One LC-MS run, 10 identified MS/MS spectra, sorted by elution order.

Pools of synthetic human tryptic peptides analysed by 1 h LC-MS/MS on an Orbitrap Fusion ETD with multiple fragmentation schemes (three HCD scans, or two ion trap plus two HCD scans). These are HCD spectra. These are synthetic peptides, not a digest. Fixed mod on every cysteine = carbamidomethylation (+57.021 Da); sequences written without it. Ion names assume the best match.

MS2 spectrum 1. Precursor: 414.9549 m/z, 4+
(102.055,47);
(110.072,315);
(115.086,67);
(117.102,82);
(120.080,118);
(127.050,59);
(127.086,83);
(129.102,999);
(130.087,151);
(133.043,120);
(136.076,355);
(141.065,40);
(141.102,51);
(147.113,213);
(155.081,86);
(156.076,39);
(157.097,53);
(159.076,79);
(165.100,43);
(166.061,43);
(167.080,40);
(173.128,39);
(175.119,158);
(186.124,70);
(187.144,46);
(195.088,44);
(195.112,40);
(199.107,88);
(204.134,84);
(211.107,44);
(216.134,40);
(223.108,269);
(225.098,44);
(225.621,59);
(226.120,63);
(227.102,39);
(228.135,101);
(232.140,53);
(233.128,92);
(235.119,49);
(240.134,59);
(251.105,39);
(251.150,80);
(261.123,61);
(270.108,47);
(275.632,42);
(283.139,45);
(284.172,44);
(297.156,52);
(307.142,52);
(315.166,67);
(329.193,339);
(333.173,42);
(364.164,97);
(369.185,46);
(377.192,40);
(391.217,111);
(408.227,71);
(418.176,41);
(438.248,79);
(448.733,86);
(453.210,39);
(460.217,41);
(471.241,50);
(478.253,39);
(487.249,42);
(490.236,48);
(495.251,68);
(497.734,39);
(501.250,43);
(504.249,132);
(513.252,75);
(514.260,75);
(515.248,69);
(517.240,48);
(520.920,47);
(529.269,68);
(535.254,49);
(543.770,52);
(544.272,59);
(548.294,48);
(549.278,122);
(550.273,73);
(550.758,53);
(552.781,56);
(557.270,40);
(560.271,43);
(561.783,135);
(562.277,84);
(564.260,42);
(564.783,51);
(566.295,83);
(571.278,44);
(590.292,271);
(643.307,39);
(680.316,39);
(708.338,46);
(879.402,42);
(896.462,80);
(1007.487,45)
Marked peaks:
mz,ion
102.055,Imm-E
110.072,Imm-H
129.102,y1-H2O
130.087,y1-NH3
136.076,Imm-Y
147.113,y1
211.107,b2-NH3
228.135,b2
232.140,y6^3+
283.139,internal-QGP
284.172,y2
297.156,b3-H2O
315.166,b3
391.217,y7^2+
438.248,y4
448.733,y8^2+
460.217,b4-H2O
504.249,y9-H2O^2+
513.252,y9^2+
517.240,b5-H2O
535.254,b5
549.278,y5-NH3
552.781,y10-H2O^2+
561.783,y10^2+
590.292,y11^2+
896.462,y8
1007.487,y9-H2O
Best hit: VQSYGPEDSKQGPHK
Probability: 99%

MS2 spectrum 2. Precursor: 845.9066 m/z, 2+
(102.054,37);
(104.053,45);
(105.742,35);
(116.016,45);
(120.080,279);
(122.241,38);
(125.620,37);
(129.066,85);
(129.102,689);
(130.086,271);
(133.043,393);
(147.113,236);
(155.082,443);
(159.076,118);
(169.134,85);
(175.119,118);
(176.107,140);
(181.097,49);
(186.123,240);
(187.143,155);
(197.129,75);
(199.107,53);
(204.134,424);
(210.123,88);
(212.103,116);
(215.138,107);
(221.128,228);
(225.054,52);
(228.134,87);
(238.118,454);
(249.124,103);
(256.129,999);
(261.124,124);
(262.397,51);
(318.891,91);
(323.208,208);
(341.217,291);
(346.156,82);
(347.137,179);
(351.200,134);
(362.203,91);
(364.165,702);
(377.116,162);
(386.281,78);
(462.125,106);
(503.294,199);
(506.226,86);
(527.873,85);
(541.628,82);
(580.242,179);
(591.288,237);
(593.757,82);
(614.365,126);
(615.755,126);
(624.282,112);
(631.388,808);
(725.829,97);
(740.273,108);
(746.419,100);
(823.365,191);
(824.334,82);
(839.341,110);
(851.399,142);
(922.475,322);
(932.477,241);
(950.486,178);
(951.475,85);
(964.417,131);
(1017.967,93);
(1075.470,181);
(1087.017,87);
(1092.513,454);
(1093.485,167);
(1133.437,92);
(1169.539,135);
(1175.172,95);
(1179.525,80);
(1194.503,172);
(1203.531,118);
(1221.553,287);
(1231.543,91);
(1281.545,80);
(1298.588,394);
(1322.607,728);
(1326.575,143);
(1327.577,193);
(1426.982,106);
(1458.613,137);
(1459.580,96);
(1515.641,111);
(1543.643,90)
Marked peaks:
mz,ion
102.054,Imm-E
129.102,y1-H2O
130.086,y1-NH3
133.043,Imm-C(cam)
147.113,y1
155.082,b2
228.134,a3
238.118,b3-H2O
256.129,b3
351.200,b4-H2O
362.203,y3
614.365,y5-NH3
631.388,y5
746.419,y6
932.477,y8
1075.470,y9-NH3
1092.513,y9
1203.531,y10-H2O
1221.553,y10
1322.607,y11
Best hit: PGTITECGEDIRSQK
Probability: 99%

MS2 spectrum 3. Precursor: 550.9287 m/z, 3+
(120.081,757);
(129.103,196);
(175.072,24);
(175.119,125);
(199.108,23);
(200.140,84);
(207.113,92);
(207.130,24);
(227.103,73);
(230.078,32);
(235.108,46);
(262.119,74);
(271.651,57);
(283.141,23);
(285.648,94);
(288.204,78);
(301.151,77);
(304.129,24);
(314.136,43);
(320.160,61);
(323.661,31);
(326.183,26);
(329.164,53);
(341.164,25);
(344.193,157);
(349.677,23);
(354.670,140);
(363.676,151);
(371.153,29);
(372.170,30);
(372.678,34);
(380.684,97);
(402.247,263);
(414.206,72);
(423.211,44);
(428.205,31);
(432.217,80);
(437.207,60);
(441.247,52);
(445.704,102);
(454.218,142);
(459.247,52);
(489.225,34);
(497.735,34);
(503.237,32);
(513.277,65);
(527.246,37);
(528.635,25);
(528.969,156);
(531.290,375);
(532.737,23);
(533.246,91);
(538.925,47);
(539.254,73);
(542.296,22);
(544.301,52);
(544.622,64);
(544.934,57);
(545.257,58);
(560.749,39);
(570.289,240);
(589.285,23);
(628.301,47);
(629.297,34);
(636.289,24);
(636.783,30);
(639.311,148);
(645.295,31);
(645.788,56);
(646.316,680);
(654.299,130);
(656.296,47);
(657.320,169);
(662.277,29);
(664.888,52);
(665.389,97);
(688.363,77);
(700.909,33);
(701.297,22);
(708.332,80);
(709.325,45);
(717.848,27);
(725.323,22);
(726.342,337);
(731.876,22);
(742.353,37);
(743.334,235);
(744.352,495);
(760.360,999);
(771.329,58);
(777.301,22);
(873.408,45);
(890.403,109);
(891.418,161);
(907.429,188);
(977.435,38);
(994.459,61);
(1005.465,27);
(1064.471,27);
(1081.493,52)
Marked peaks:
mz,ion
120.081,b3-H2O^2+
175.072,internal-SS
175.119,y1
199.108,internal-PE-CO
200.140,b2
207.113,internal-SF-CO
227.103,internal-PE
230.078,internal-ND
235.108,internal-SF
262.119,internal-FN
285.648,b6^2+
288.204,y2
314.136,internal-SPE
320.160,b7-H2O^2+
323.661,y5^2+
326.183,b4-H2O
329.164,b7^2+
344.193,b4
363.676,b8-H2O^2+
372.170,y6-NH3^2+
372.678,b8^2+
380.684,y6^2+
402.247,y3
437.207,b9-H2O^2+
441.247,b5
445.704,y7-NH3^2+
454.218,y7^2+
489.225,y8-NH3^2+
497.735,y8^2+
503.237,b10^2+
513.277,y4-H2O
531.290,y4
532.737,y9-NH3^2+
542.296,a6
545.257,prec-NH3^3+
560.749,b11^2+
570.289,b6
628.301,y5-H2O
639.311,b7-H2O
645.295,y11-H2O^2+
645.788,y11-NH3^2+
646.316,y5
654.299,y11^2+
657.320,b7
662.277,internal-PESSFN
726.342,b8-H2O
742.353,y6-H2O
743.334,y6-NH3
744.352,b8
760.360,y6
873.408,b9-H2O
890.403,y7-NH3
891.418,b9
907.429,y7
977.435,y8-NH3
994.459,y8
1005.465,b10
1064.471,y9-NH3
1081.493,y9
Best hit: AKGSPESSFNDENLR
Probability: 95%

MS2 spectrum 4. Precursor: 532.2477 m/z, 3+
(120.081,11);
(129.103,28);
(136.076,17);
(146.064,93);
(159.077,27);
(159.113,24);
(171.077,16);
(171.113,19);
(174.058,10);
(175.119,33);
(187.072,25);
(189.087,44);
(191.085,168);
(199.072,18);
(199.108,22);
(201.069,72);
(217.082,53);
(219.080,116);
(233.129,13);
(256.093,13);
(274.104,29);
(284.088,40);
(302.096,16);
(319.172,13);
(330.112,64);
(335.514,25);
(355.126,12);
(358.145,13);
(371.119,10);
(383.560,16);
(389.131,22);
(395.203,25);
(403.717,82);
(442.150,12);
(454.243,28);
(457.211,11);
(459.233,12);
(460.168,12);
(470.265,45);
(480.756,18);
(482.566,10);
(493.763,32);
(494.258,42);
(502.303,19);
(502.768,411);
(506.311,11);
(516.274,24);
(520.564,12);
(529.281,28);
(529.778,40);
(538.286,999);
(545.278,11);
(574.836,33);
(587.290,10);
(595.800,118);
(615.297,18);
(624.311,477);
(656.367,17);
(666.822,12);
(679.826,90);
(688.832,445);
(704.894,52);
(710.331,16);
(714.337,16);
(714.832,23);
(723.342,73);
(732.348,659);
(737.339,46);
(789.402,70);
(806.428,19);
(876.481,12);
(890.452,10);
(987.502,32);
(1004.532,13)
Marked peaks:
mz,ion
120.081,Imm-F
159.077,internal-EG-CO
171.113,internal-PT-CO
175.119,y1
187.072,internal-EG
189.087,internal-SE-CO
191.085,a2
199.072,internal-SE-H2O
199.108,internal-PT
201.069,b2-H2O
217.082,internal-SE
219.080,b2
256.093,internal-SEG-H2O
274.104,internal-SEG
284.088,internal-EGD-H2O
302.096,internal-EGD
319.172,y3
330.112,b3-H2O
389.131,internal-SEGD
395.203,y7-NH3^2+
403.717,y7^2+
454.243,y8^2+
493.763,y9-H2O^2+
494.258,y9-NH3^2+
502.768,y9^2+
529.281,y10-H2O^2+
529.778,y10-NH3^2+
538.286,y10^2+
545.278,y5-NH3
587.290,y11-NH3^2+
595.800,y11^2+
624.311,y12^2+
679.826,y13-H2O^2+
688.832,y13^2+
723.342,y14-H2O^2+
732.348,y14^2+
789.402,y7-NH3
806.428,y7
890.452,y8-NH3
987.502,y9-NH3
1004.532,y9
Best hit: MSEGDAPTPFSRGSR
Probability: 99%

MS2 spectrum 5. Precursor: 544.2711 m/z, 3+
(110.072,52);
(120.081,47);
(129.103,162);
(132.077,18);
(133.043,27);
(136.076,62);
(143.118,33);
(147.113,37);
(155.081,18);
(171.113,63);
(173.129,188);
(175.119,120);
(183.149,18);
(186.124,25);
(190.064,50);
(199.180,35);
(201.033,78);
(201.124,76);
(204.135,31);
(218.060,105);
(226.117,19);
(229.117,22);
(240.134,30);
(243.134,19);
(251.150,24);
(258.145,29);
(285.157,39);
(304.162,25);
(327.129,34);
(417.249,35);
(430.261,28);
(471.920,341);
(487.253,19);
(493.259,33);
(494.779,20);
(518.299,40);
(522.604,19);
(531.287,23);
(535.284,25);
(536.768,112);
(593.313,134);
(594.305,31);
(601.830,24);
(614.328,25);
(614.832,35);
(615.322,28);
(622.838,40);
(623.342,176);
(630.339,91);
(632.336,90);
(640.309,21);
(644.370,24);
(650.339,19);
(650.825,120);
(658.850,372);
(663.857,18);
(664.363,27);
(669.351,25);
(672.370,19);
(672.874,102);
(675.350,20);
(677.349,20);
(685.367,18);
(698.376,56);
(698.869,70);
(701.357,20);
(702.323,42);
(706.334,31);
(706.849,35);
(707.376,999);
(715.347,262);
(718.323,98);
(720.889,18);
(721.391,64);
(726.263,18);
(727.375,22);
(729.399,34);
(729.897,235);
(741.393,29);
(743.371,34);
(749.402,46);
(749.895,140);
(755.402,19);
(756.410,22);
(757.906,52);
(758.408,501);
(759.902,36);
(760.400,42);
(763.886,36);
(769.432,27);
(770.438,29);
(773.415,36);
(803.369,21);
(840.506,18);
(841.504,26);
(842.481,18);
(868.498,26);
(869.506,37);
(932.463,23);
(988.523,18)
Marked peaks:
mz,ion
133.043,Imm-C(cam)
175.119,y1
190.064,a2
218.060,b2
327.129,internal-PGGD
430.261,y7^2+
471.920,y13^3+
494.779,y8^2+
593.313,y10-NH3^2+
601.830,y10^2+
630.339,y11^2+
650.339,y12-NH3^2+
658.850,y12^2+
698.376,y13-H2O^2+
698.869,y13-NH3^2+
707.376,y13^2+
841.504,y7-H2O
842.481,y7-NH3
Best hit: GCPGGDVETVQRLSR
Probability: 99%
Apparently also in the isolation window: LGNVTRGAVQNTIER, charge 3, m/z 543.30; its peaks: b2 171.113, b3 285.157, y2 304.162, y3 417.249, y5 632.336, y6 760.400, b8 769.432, b9 868.498

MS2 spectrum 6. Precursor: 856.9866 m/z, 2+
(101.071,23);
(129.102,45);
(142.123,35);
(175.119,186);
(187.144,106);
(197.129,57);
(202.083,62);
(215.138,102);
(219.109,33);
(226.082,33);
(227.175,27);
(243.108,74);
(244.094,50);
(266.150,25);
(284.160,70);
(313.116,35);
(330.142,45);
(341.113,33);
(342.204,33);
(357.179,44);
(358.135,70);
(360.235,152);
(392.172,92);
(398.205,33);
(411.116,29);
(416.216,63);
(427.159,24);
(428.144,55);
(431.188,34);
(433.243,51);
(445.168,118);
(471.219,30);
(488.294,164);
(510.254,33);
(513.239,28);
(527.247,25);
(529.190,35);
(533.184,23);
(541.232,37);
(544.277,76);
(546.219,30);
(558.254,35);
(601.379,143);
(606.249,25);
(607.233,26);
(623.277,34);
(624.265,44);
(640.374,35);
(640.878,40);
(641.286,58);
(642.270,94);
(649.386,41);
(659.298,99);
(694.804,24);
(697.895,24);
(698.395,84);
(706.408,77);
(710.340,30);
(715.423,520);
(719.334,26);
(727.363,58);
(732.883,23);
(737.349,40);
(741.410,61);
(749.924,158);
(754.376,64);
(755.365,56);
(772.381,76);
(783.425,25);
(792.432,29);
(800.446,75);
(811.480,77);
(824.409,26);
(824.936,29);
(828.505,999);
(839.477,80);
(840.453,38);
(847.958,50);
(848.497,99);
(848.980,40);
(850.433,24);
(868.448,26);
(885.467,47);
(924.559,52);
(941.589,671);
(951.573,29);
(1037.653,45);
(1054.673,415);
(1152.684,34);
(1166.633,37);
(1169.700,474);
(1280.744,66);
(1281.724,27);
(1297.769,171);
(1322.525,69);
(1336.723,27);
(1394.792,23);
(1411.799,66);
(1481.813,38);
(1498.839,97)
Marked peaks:
mz,ion
101.071,Imm-Q
175.119,y1
187.144,a2
197.129,b2-H2O
202.083,internal-SN
215.138,b2
227.175,internal-LI
243.108,internal-NQ
244.094,internal-QD
284.160,b3-H2O
330.142,internal-SNQ
342.204,internal-DLI
357.179,internal-QDL
358.135,internal-NQD
360.235,y3
398.205,b4-H2O
416.216,b4
431.188,internal-TSNQ
445.168,internal-SNQD
471.219,internal-NQDL
488.294,y4
527.247,b5-NH3
544.277,b5
601.379,y5
640.374,y11-H2O^2+
640.878,y11-NH3^2+
641.286,b6-H2O
642.270,b6-NH3
649.386,y11^2+
659.298,b6
697.895,y12-NH3^2+
698.395,y6-NH3
706.408,y12^2+
715.423,y6
741.410,y13-NH3^2+
749.924,y13^2+
754.376,b7-H2O
755.365,b7-NH3
772.381,b7
800.446,y14^2+
811.480,y7-NH3
828.505,y7
868.448,b8-NH3
885.467,b8
924.559,y8-NH3
941.589,y8
1037.653,y9-NH3
1054.673,y9
1152.684,y10-NH3
1169.700,y10
1280.744,y11-NH3
1297.769,y11
1336.723,b12-NH3
1394.792,y12-NH3
1411.799,y12
1481.813,y13-NH3
1498.839,y13
Best hit: LTSNQDLIINLQGKR
Probability: 99%

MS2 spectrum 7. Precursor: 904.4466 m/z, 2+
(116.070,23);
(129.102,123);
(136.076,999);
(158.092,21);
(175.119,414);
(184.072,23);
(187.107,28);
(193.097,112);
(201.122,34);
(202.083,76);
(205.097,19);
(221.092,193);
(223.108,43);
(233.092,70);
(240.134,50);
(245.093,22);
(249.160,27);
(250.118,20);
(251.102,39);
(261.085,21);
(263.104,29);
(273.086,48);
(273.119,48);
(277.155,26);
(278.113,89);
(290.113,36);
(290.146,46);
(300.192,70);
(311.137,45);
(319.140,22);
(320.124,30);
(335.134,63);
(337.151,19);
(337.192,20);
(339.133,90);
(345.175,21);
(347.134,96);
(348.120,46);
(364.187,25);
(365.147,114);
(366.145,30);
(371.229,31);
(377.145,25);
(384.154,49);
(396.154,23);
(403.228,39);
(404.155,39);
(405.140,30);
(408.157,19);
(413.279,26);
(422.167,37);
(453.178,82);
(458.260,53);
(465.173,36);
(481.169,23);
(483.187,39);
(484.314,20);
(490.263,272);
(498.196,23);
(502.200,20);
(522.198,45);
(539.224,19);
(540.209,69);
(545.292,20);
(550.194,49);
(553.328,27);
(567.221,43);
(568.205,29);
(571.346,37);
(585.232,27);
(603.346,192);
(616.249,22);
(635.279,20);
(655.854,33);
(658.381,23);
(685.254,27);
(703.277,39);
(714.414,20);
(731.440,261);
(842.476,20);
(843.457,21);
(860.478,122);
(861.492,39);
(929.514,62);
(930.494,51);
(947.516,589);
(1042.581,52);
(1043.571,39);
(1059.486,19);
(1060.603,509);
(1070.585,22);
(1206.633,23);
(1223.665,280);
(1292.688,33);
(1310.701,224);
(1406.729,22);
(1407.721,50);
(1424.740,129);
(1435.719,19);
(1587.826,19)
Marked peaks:
mz,ion
136.076,Imm-Y
158.092,y1-NH3
175.119,y1
184.072,internal-NS-H2O
193.097,a2
201.122,internal-LS
202.083,internal-NS
221.092,b2
223.108,internal-SY-CO
233.092,internal-SY-H2O
249.160,internal-YL-CO
250.118,internal-YN-CO
251.102,internal-SY
273.119,y2-NH3
277.155,internal-YL
278.113,internal-YN
290.146,y2
335.134,internal-GYN
345.175,internal-SEK
347.134,internal-YNS-H2O
364.187,internal-SYL
365.147,internal-YNS
366.145,b3-H2O
371.229,internal-EKI
384.154,b3
403.228,y3
422.167,internal-GYNS
458.260,internal-LSEK
481.169,b4-NH3
490.263,y4
498.196,b4
567.221,b5-H2O
568.205,b5-NH3
585.232,b5
603.346,y5
655.854,y11^2+
714.414,y6-NH3
731.440,y6
842.476,y7-H2O
843.457,y7-NH3
860.478,y7
929.514,y8-H2O
930.494,y8-NH3
947.516,y8
1042.581,y9-H2O
1043.571,y9-NH3
1060.603,y9
1206.633,y10-NH3
1223.665,y10
1292.688,y11-H2O
1310.701,y11
1406.729,y12-H2O
1407.721,y12-NH3
1424.740,y12
Best hit: YGYNSYLSEKISLDR
Probability: 99%

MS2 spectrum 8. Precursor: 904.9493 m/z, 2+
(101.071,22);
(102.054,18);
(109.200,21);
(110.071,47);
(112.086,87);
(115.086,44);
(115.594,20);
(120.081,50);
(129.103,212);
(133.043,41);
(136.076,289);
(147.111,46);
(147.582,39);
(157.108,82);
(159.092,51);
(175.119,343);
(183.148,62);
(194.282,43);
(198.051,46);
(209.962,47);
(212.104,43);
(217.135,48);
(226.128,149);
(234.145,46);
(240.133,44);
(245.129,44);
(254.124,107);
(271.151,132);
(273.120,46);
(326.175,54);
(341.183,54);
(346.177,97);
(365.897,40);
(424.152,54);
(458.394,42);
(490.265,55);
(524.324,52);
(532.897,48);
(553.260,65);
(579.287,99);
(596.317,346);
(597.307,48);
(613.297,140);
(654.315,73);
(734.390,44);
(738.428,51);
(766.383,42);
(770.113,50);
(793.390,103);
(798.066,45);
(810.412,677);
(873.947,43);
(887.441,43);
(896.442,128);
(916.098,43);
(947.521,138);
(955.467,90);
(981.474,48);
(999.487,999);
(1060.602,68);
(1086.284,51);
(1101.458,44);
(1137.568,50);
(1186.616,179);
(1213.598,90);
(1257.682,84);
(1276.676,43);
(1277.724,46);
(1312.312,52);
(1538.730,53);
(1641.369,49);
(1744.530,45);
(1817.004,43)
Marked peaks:
mz,ion
101.071,Imm-Q
112.086,Imm-R-NH3
120.081,Imm-F
136.076,Imm-Y
157.108,y1-H2O
175.119,y1
212.104,internal-NP
217.135,internal-PF-CO
245.129,internal-PF
254.124,b2-NH3
271.151,b2
346.177,y3-NH3
579.287,b5-NH3
596.317,b5
654.315,y5
793.390,b7-NH3
810.412,b7
896.442,prec-NH3^2+
981.474,y8-H2O
999.487,y8
1137.568,b10-H2O
1213.598,y10
1538.730,y13
Best hit: RNPIDVDPFTYQSTR
Probability: 90%

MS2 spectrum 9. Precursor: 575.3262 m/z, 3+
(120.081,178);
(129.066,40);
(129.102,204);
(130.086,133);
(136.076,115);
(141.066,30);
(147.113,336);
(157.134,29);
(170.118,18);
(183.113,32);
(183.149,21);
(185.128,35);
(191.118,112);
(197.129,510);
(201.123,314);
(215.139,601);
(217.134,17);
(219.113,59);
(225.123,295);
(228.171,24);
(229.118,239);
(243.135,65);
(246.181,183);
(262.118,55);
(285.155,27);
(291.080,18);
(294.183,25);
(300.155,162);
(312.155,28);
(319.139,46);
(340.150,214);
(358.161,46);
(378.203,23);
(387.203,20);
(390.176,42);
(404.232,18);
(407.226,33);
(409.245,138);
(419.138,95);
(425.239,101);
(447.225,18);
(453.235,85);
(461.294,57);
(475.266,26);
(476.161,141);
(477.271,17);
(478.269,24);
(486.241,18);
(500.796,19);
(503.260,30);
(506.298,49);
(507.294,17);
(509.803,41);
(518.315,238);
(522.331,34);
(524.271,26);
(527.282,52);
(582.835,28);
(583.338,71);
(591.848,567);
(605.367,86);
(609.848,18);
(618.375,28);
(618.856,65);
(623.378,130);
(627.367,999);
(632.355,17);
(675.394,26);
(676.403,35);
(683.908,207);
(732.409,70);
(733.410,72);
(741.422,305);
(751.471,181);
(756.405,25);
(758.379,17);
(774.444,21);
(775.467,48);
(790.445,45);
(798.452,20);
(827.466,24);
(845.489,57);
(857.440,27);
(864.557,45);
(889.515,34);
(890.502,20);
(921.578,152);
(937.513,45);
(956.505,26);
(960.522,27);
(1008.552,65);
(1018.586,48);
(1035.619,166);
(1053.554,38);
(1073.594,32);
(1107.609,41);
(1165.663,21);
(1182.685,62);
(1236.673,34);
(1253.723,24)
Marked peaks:
mz,ion
120.081,Imm-F
129.102,y1-H2O
130.086,y1-NH3
136.076,Imm-Y
147.113,y1
157.134,internal-LA-CO
185.128,internal-LA
191.118,internal-AF-CO
201.123,internal-LD-CO
215.139,a2
219.113,internal-AF
225.123,b2-H2O
228.171,y2-H2O
229.118,internal-LD
243.135,b2
246.181,y2
262.118,internal-FN
285.155,internal-NGI
300.155,internal-DLA
319.139,internal-FNG
340.150,b3-H2O
358.161,b3
378.203,internal-TIY
390.176,internal-AFNG
409.245,y3
447.225,internal-DLAF
453.235,b4-H2O
461.294,y8^2+
477.271,internal-TIYV
506.298,internal-KTIY
509.803,y9-NH3^2+
518.315,y9^2+
522.331,y4
524.271,b5-H2O
583.338,y10-NH3^2+
591.848,y10^2+
605.367,y5-H2O
618.856,y11-NH3^2+
623.378,y5
627.367,y11^2+
675.394,y12-NH3^2+
683.908,y12^2+
741.422,y13^2+
751.471,y6
864.557,y7
921.578,y8
1018.586,y9-NH3
1035.619,y9
1165.663,y10-NH3
1182.685,y10
1253.723,y11
Best hit: ELDLAFNGIKTIYVK
Probability: 99%

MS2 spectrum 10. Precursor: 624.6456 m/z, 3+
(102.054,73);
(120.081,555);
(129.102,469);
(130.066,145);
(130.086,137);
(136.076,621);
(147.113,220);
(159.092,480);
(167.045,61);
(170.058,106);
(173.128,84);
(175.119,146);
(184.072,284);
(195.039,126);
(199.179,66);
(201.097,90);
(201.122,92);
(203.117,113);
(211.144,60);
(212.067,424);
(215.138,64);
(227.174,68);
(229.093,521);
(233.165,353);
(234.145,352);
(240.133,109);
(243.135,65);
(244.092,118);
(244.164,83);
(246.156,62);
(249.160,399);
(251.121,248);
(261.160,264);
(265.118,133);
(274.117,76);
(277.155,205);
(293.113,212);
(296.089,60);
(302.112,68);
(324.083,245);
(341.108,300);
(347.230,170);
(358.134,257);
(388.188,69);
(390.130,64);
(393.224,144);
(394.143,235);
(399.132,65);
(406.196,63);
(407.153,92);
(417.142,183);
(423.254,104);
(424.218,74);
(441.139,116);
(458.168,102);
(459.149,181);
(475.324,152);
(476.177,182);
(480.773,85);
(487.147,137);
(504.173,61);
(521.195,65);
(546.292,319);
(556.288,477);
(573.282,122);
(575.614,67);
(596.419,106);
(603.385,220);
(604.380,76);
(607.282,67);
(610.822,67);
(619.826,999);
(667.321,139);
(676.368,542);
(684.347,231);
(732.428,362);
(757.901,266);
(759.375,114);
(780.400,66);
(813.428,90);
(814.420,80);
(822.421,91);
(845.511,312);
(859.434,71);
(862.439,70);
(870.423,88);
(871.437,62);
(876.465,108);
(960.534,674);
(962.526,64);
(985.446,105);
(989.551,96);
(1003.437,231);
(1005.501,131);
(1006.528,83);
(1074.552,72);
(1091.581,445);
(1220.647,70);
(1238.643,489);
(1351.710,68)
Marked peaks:
mz,ion
102.054,Imm-E
120.081,Imm-F
129.102,y1-H2O
130.086,y1-NH3
136.076,Imm-Y
147.113,y1
173.128,internal-LS-CO
201.097,a2
201.122,internal-LS
212.067,b2-NH3
215.138,internal-LE-CO
229.093,b2
233.165,internal-IF-CO
234.145,y2
243.135,internal-LE
244.092,internal-NE
249.160,internal-YI-CO
261.160,internal-IF
265.118,internal-EY-CO
277.155,internal-YI
293.113,internal-EY
341.108,b3-NH3
347.230,y3
358.134,b3
388.188,internal-EYI-H2O
394.143,internal-FMD
406.196,internal-EYI
407.153,internal-NEY
423.254,y7^2+
475.324,y4
480.773,y8^2+
504.173,b4-NH3
521.195,b4
546.292,y9^2+
603.385,y5
610.822,y10-H2O^2+
619.826,y10^2+
676.368,y11^2+
732.428,y6
757.901,y12^2+
822.421,y13^2+
845.511,y7
960.534,y8
1074.552,y9-NH3
1091.581,y9
1220.647,y10-H2O
1238.643,y10
Best hit: NNEYIFMDLEQKLSK
Probability: 99%